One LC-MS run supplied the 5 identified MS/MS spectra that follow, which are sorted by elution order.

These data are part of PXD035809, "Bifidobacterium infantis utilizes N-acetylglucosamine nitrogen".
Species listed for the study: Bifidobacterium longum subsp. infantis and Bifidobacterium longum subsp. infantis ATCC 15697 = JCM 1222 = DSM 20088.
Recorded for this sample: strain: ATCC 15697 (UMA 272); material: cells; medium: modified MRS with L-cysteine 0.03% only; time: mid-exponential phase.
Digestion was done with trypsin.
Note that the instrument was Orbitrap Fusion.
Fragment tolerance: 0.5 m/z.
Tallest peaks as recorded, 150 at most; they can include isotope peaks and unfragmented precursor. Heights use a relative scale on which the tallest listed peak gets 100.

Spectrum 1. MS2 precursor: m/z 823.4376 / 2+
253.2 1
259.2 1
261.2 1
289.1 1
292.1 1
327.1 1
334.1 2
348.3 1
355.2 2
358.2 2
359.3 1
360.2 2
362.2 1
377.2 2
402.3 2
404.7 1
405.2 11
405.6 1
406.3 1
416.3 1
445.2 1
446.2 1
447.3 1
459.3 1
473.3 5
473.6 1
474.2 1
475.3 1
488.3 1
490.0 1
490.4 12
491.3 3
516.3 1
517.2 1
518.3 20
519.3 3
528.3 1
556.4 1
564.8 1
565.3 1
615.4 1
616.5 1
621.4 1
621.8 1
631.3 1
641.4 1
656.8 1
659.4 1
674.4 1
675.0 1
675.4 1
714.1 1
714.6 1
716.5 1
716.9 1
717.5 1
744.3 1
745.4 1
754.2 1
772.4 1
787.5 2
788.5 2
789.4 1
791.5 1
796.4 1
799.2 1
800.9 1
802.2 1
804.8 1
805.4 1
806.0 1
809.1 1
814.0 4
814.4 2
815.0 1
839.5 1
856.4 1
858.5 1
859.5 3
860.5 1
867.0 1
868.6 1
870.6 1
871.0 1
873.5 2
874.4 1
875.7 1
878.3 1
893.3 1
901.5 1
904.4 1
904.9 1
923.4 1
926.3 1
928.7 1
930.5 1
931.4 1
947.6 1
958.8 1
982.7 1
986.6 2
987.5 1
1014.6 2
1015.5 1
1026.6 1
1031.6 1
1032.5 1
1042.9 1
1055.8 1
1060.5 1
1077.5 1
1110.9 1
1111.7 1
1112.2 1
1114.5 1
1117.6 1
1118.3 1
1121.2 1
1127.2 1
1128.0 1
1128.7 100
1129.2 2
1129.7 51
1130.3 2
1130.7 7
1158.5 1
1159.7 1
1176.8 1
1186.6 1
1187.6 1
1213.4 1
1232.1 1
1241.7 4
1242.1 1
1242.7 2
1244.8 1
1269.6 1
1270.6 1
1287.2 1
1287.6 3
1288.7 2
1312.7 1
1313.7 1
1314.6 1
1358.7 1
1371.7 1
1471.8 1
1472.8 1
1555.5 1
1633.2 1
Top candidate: YGIAIPTAANWEALR, 99%
Source protein: Ribonucleoside-diphosphate reductase (Blon_2478, B7GPD7)
Annotation:
- 377.2: a4
- 405.2: b4
- 490.4: a5
- 518.3: b5
- 519.3: b5 M+1
- 787.5: b8
- 859.5: y7
- 860.5: y7 M+1
- 1128.7: y10
- 1241.7: y11
- 1287.6: b12
- 1288.7: b12 M+1

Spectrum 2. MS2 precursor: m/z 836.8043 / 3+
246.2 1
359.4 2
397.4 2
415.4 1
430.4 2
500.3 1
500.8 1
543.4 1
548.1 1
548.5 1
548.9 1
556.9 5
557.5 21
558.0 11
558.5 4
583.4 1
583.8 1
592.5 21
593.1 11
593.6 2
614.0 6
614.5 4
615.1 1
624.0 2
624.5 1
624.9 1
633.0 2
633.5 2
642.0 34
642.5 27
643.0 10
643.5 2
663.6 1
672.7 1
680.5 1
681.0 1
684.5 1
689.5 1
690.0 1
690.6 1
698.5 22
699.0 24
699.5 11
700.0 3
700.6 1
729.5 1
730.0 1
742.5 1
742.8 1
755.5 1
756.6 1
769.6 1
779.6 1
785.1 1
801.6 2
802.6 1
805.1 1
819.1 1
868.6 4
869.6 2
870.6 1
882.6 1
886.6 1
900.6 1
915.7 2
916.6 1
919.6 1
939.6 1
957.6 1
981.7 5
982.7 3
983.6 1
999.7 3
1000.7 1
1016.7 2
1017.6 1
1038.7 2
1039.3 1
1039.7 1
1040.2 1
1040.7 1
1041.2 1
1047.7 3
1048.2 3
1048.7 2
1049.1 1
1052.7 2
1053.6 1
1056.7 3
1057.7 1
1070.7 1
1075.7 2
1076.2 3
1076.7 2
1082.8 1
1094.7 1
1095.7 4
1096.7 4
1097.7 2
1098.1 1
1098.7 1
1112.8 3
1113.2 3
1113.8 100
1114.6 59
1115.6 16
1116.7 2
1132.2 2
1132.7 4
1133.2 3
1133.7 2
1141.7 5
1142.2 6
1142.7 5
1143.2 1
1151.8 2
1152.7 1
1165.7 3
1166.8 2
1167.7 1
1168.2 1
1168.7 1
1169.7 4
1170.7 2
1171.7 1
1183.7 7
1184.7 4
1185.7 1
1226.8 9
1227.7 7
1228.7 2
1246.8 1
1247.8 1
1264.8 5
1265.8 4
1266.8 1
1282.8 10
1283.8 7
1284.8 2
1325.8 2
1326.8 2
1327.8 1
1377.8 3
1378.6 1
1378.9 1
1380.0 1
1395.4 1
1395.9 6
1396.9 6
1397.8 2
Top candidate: IISTPDSSVVIAVIPTNEELAIAR, 90%; or VISTPDSSVIIAVIPTNEELAIAR, 5%
More than one sequence is compatible with the scan.
Source protein: Acetate kinase (ackA, B7GSX6)
Annotation, assuming the first:
- 557.5: y10^2
- 592.5: b12^2
- 614.0: y11^2
- 633.0: b13-H2O^2
- 642.0: b13^2
- 698.5: b14^2
- 915.7: y8
- 916.6: y8 M+1
- 981.7: b10-H2O
- 982.7: b10-H2O M+1
- 1016.7: y9
- 1017.6: y9 M+1
- 1047.7: y20^2
- 1096.7: y10-NH3
- 1097.7: y10-NH3 M+1
- 1112.8: b11
- 1113.8: y10
- 1114.6: y10 M+1
- 1141.7: y22^2
- 1165.7: b12-H2O
- 1166.8: b12-H2O M+1
- 1183.7: b12
- 1184.7: b12 M+1
- 1226.8: y11
- 1227.7: y11 M+1
- 1264.8: b13-H2O
- 1265.8: b13-H2O M+1
- 1282.8: b13
- 1283.8: b13 M+1
- 1325.8: y12
- 1326.8: y12 M+1
- 1395.9: b14

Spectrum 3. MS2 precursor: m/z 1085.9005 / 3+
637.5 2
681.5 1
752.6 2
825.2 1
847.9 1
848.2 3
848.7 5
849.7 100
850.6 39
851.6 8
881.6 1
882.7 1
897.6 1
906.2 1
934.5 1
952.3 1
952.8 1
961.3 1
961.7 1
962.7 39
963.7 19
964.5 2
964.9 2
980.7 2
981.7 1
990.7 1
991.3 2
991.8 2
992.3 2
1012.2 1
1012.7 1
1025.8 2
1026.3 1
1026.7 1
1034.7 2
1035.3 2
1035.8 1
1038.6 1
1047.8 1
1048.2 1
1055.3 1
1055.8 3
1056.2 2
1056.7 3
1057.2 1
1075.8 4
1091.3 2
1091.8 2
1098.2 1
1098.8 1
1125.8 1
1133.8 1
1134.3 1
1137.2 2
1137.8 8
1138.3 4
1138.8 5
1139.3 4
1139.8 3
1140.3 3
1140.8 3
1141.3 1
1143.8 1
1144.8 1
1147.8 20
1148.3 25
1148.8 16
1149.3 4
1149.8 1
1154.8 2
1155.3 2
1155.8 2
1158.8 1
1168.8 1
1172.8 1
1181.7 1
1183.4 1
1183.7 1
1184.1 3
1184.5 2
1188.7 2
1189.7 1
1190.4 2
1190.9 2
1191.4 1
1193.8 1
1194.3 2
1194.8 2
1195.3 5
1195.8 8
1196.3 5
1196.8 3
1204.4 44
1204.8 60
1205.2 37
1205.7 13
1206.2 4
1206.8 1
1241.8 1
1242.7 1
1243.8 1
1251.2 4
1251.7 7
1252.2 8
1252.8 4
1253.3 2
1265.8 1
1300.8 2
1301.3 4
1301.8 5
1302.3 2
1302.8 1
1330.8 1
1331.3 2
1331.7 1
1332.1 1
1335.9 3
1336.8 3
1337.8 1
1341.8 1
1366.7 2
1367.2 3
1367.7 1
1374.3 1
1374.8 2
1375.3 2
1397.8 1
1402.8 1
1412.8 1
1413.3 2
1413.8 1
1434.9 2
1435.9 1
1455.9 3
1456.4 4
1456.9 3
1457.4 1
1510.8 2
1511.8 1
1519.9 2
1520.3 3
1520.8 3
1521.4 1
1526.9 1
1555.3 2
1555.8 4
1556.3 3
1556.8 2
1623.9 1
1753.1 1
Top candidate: EQGLEVKPVGEAVAEADVVM(+15.99)ILLPDQYQAK, 99%
Annotation:
- 637.5: y5
- 752.6: y6
- 849.7: y7
- 850.6: y7 M+1
- 962.7: y8
- 1034.7: b20^2
- 1075.8: y9
- 1147.8: b22^2
- 1204.4: b23^2
- 1335.9: y11

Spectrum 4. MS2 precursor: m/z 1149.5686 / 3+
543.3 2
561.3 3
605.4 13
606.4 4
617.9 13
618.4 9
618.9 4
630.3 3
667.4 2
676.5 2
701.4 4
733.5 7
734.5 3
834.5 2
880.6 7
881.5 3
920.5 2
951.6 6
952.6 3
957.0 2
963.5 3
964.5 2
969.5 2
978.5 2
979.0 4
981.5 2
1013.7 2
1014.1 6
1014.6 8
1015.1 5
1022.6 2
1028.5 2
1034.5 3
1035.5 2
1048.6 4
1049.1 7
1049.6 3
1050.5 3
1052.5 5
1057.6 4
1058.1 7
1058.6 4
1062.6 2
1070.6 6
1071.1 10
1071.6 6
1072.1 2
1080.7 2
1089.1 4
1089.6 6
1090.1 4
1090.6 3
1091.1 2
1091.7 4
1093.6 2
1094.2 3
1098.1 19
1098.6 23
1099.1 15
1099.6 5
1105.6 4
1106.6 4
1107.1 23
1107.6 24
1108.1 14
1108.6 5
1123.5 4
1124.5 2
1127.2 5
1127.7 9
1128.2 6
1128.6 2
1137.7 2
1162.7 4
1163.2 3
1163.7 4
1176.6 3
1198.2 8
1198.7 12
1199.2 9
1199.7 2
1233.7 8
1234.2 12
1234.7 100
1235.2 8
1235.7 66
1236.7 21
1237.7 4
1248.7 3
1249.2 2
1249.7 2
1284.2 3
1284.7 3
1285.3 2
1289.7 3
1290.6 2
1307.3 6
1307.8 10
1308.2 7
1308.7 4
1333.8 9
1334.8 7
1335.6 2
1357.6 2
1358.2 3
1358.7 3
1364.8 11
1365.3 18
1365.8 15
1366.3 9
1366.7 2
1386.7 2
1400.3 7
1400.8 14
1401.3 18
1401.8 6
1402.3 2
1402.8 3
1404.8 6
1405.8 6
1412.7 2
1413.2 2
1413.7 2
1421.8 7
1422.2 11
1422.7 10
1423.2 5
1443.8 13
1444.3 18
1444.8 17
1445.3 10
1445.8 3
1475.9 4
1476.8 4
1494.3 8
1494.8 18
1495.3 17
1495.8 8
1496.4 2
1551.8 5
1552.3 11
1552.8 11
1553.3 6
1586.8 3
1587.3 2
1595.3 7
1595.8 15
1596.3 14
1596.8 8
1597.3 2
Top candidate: GTVSDTSADFAAALLDEAHVAAVPGEAFGAPGYLR, 99%
Source protein: Aminotransferase (Blon_2297, B7GNJ9)
Annotation:
- 561.3: b6
- 605.4: y5
- 606.4: y5 M+1
- 617.9: y12^2
- 676.5: y6
- 733.5: y7
- 734.5: y7 M+1
- 834.5: b9
- 880.6: y8
- 881.5: y8 M+1
- 951.6: y9
- 952.6: y9 M+1
- 981.5: b10
- 1052.5: b11
- 1080.7: y10
- 1098.1: b23-H2O^2
- 1107.1: b23^2
- 1123.5: b12
- 1124.5: b12 M+1
- 1137.7: y11
- 1233.7: y25^2
- 1234.7: y12
- 1333.8: y13
- 1334.8: y13 M+1
- 1364.8: y27^2
- 1404.8: y14
- 1405.8: y14 M+1
- 1443.8: y29^2
- 1475.9: y15
- 1476.8: y15 M+1

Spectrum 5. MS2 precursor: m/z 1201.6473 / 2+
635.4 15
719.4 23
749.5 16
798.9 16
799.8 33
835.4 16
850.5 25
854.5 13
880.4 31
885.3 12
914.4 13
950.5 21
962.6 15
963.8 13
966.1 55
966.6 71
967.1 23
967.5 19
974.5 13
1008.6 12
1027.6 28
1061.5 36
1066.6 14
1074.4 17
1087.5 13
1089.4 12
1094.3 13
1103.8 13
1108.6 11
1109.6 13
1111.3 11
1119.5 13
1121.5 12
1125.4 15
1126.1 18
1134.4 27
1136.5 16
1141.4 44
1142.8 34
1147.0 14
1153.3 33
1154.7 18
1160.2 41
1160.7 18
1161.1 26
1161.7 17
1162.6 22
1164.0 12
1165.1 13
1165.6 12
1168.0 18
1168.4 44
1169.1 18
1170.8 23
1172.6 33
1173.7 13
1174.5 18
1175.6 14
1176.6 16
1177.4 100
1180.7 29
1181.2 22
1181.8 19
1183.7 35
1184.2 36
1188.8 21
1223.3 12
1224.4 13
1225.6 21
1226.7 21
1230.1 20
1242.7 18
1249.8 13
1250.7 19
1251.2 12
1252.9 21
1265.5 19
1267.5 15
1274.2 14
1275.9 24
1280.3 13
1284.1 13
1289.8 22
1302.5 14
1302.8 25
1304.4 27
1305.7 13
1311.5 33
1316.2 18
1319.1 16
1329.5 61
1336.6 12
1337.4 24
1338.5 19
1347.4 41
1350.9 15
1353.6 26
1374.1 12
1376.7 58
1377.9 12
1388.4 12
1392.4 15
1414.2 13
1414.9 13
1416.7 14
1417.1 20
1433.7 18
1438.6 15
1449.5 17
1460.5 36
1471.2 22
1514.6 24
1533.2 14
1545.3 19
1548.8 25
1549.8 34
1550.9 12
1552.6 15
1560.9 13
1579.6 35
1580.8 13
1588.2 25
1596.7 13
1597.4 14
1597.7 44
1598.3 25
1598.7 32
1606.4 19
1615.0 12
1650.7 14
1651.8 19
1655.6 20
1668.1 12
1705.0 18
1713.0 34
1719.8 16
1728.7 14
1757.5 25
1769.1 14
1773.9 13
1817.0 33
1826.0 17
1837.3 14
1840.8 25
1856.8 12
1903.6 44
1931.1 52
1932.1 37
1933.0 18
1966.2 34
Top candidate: LTGSIPEGVTATDVVLTITDMLR, 90%
Source protein: Aconitate hydratase (Blon_0932, B7GQF2)
Annotation:
- 635.4: y5
- 854.5: b9
- 962.6: y8
- 966.1: y18^2
- 1008.6: b11-H2O
- 1061.5: y9
- 1109.6: b12-H2O
- 1160.7: y10
- 1242.7: b13
- 1376.7: y12
- 1548.8: y14
- 1705.0: y16
- 1931.1: y18
- 1932.1: y18 M+1